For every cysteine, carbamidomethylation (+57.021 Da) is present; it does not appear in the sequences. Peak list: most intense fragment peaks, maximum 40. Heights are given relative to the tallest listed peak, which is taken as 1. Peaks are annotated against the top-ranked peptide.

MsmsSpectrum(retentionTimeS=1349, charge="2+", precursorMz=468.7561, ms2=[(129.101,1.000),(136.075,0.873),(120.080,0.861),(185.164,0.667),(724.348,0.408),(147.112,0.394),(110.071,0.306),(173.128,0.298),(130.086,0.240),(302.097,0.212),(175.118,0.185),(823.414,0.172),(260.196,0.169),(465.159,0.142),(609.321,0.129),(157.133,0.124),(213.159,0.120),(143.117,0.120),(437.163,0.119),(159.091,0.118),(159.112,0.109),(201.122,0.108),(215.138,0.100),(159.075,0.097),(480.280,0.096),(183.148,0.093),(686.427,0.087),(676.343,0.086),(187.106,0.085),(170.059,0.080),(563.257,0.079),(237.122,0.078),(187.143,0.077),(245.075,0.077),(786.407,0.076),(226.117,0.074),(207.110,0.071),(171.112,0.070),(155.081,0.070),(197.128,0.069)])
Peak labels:
147.112,y1
260.196,y2
480.280,y4
609.321,y5
724.348,y6
823.414,y7
213.159,b2
129.101,y1-H2O
130.086,y1-NH3
185.164,a2
302.097,DEG internal
465.159,DEGY internal
136.075,immonium Y
Match: LVDEGYIK [firm, 99%]
Precursor mass error: +1.3 ppm
Bonds covered: 6 of 7
Measured neutral mass: 935.498 Da
Specificity: one end was not made by the enzyme
Order taken from the database: G5-Y6

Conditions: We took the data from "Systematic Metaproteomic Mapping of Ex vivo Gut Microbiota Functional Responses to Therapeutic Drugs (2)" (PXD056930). Conditions of this sample: organism: human gut metagenome; material: feces (ex vivo cultured gut microbiota). Protein cleavage by trypsin. Spectra from Orbitrap Exploris 480, fragmentation method HCD.